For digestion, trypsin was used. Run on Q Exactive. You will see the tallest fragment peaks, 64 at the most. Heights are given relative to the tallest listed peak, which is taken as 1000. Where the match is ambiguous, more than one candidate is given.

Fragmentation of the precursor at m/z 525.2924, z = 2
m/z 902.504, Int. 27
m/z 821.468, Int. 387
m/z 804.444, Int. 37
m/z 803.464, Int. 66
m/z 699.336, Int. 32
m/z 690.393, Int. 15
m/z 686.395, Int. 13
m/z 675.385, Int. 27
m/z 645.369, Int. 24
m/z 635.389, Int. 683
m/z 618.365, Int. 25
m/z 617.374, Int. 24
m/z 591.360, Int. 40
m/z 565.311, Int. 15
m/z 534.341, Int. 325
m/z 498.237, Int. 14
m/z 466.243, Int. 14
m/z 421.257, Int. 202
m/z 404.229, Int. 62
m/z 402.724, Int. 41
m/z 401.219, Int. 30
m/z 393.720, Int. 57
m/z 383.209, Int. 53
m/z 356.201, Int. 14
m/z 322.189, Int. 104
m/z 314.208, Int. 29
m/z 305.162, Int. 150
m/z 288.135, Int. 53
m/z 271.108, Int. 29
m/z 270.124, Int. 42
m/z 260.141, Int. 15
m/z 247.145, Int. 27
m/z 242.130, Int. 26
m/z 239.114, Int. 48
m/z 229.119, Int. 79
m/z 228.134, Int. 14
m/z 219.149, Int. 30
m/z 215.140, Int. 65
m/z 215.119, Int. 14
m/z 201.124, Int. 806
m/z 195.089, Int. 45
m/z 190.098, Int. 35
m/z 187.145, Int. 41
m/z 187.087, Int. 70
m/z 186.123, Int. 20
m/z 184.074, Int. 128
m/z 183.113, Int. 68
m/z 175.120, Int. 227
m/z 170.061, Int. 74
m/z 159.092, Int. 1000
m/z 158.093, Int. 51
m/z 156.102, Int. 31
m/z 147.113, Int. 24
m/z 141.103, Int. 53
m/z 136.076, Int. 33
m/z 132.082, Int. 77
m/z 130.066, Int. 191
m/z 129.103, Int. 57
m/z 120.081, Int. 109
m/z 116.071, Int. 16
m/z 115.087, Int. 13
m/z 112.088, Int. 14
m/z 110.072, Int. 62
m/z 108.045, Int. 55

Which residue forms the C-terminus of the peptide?
The residue is arginine (R).

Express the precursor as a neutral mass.
The calculation (m/z − 1.00728) × 2 returns 1048.570 Da.

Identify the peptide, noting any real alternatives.
DLWTLVFR
Probability: 99%
Lower-ranked matches: none

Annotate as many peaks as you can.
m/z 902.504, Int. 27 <?>
m/z 821.468, Int. 387 <y6>
m/z 804.444, Int. 37 <y6-NH3>
m/z 803.464, Int. 66 <y6-H2O>
m/z 699.336, Int. 32 <?>
m/z 690.393, Int. 15 <?>
m/z 686.395, Int. 13 <?>
m/z 675.385, Int. 27 <?>
m/z 645.369, Int. 24 <?>
m/z 635.389, Int. 683 <y5>
m/z 618.365, Int. 25 <y5-NH3>
m/z 617.374, Int. 24 <y5-H2O>
m/z 591.360, Int. 40 <?>
m/z 565.311, Int. 15 <?>
m/z 534.341, Int. 325 <y4>
m/z 498.237, Int. 14 <b4-H2O>
m/z 466.243, Int. 14 <?>
m/z 421.257, Int. 202 <y3>
m/z 404.229, Int. 62 <y3-NH3>
m/z 402.724, Int. 41 <y6-NH3++>
m/z 401.219, Int. 30 <int(LWT)>
m/z 393.720, Int. 57 <?>
m/z 383.209, Int. 53 <int(LWT-H2O)>
m/z 356.201, Int. 14 <?>
m/z 322.189, Int. 104 <y2>
m/z 314.208, Int. 29 <int(TLV)>
m/z 305.162, Int. 150 <y2-NH3>
m/z 288.135, Int. 53 <int(WT)>
m/z 271.108, Int. 29 <?>
m/z 270.124, Int. 42 <int(WT-H2O)>
m/z 260.141, Int. 15 <int(WT-CO)>
m/z 247.145, Int. 27 <int(VF)>
m/z 242.130, Int. 26 <?>
m/z 239.114, Int. 48 <?>
m/z 229.119, Int. 79 <b2>
m/z 228.134, Int. 14 <?>
m/z 219.149, Int. 30 <int(VF-CO)>
m/z 215.140, Int. 65 <int(TL)>
m/z 215.119, Int. 14 <?>
m/z 201.124, Int. 806 <a2>
m/z 195.089, Int. 45 <?>
m/z 190.098, Int. 35 <?>
m/z 187.145, Int. 41 <int(TL-CO)>
m/z 187.087, Int. 70 <?>
m/z 186.123, Int. 20 <?>
m/z 184.074, Int. 128 <?>
m/z 183.113, Int. 68 <?>
m/z 175.120, Int. 227 <y1>
m/z 170.061, Int. 74 <?>
m/z 159.092, Int. 1000 <immonium W>
m/z 158.093, Int. 51 <y1-NH3>
m/z 156.102, Int. 31 <?>
m/z 147.113, Int. 24 <?>
m/z 141.103, Int. 53 <?>
m/z 136.076, Int. 33 <?>
m/z 132.082, Int. 77 <?>
m/z 130.066, Int. 191 <?>
m/z 129.103, Int. 57 <?>
m/z 120.081, Int. 109 <immonium F>
m/z 116.071, Int. 16 <?>
m/z 115.087, Int. 13 <?>
m/z 112.088, Int. 14 <immonium R-NH3>
m/z 110.072, Int. 62 <?>
m/z 108.045, Int. 55 <?>

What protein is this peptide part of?
Trafficking protein particle complex subunit 6B (NCU06212, Q7SBB1), residues 171 to 178.

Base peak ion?
At m/z 159.092 the ion is immonium W, which denotes the immonium ion of tryptophan.